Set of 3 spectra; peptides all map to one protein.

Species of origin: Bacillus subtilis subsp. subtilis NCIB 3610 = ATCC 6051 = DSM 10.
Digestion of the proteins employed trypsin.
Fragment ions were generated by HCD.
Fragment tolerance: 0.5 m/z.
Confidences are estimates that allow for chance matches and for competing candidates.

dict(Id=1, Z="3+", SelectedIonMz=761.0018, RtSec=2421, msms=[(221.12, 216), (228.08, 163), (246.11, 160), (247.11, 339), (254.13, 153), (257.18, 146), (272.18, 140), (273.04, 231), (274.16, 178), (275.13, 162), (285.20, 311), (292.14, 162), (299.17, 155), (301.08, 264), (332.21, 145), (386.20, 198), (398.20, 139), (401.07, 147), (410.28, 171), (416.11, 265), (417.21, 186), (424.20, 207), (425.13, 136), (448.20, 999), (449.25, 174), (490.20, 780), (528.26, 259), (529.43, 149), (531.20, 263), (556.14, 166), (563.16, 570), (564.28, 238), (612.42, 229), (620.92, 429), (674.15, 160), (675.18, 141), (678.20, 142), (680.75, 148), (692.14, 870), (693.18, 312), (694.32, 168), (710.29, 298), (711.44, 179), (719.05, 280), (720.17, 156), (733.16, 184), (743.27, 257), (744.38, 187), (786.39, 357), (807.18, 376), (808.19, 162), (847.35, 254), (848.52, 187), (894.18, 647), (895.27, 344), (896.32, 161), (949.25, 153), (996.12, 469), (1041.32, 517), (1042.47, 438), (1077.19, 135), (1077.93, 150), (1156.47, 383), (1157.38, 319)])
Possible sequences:
  KYGLTFHYDDFSDEDC[+57.0215]LR	0.99
Assignments: {"b2+": 292.14, "b7++": 424.20, "y3+": 448.20, "y3+ isotope": 449.25, "y4+ or b5+": 563.16, "b10++": 620.92, "y5-H2O+": 674.15, "y5+": 692.14, "y5+ isotope": 693.18, "b6+": 710.29, "b6+ isotope": 711.44, "y12++": 786.39, "y6+": 807.18, "y6+ isotope": 808.19, "b7+": 847.35, "y7+": 894.18, "y7+ isotope": 895.27, "y8+": 1041.32, "y17++": 1077.19, "y9+": 1156.47, "y9+ isotope": 1157.38}

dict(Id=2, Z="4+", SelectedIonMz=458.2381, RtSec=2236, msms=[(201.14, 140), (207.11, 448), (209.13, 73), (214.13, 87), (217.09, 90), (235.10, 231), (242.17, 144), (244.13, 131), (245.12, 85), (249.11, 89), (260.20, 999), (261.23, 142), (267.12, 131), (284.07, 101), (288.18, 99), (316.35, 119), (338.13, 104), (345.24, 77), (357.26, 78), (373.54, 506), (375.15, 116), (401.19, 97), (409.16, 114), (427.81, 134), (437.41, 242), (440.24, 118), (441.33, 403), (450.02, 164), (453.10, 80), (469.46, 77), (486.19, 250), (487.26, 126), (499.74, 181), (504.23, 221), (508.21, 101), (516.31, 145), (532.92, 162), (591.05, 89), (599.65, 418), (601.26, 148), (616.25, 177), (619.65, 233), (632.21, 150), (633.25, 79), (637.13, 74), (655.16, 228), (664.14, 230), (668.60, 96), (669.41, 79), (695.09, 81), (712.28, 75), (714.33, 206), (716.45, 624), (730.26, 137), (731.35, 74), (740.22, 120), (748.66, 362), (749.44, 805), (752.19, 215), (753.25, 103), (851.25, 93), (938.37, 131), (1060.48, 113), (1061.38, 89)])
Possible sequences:
  FSVGIEHAEDLKEDLK	0.99
Assignments: {"a2+": 207.11, "b2-H2O+": 217.09, "b2+": 235.10, "y2-H2O+": 242.17, "y2+": 260.20, "y3-H2O+": 357.26, "y6++": 373.54, "y3+": 375.15, "y4+ or b5+": 504.23, "y14+++": 532.92, "b11++ or y10++": 599.65, "y5+": 632.21, "y11++ or b12++": 664.14, "y13++": 748.66, "y9+": 1060.48, "y9+ isotope": 1061.38}

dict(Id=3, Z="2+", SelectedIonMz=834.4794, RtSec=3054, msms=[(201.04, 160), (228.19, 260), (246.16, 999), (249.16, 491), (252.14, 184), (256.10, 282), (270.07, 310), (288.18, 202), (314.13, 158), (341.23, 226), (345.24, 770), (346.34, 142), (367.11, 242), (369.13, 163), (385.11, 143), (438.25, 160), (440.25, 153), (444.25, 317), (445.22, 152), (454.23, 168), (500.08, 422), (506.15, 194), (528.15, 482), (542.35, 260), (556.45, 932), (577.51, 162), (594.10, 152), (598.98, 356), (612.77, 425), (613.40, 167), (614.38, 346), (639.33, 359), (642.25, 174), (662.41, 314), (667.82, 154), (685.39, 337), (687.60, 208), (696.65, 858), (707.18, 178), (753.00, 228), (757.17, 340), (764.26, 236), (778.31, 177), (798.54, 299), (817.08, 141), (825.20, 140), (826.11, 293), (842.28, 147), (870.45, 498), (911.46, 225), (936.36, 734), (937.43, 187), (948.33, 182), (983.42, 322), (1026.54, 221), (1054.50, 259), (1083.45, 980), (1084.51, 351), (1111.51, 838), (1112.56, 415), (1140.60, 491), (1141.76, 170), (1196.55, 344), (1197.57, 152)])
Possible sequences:
  YLGGHNDLLAGLVVVK	0.99
Assignments: {"y2-H2O+": 228.19, "y2+": 246.16, "a2+": 249.16, "y3+": 345.24, "y4+": 444.25, "b5+": 528.15, "b11++": 556.45, "b12++": 612.77, "y6+": 614.38, "y12++": 639.33, "b6+": 642.25, "b13++": 662.41, "y13++": 667.82, "y7+": 685.39, "y14++": 696.65, "y15++": 753.00, "b7+": 757.17, "y8+": 798.54, "b8+": 870.45, "y9+": 911.46, "b9+": 983.42, "y10+": 1026.54, "b10+": 1054.50, "b11+": 1111.51, "b11+ isotope": 1112.56, "y11+": 1140.60, "y11+ isotope": 1141.76}

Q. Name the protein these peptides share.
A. Cystathionine gamma-synthase/O-acetylhomoserine (thiol)-lyase (metI, O31631).

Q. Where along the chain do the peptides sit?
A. KYGLTFHYDDFSDEDCLR (113-130), YLGGHNDLLAGLVVVK (198-213), FSVGIEHAEDLKEDLK (344-359).

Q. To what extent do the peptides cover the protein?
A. 13% coverage, from 50 of 373 residues.